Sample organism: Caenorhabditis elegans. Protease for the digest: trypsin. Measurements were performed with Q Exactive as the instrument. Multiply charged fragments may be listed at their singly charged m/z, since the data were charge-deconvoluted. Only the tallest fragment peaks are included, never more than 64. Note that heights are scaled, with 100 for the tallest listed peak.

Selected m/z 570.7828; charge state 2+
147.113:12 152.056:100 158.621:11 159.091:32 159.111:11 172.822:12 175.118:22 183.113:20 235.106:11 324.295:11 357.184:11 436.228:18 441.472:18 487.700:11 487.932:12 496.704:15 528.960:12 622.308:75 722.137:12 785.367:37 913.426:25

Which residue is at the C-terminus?
Arginine, R.

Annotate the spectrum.
175.118 (y1); 436.228 (y3); 622.308 (y4); 785.367 (y5); 913.426 (y6); 159.091 (W immonium)

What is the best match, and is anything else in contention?
LNQYWFNR, high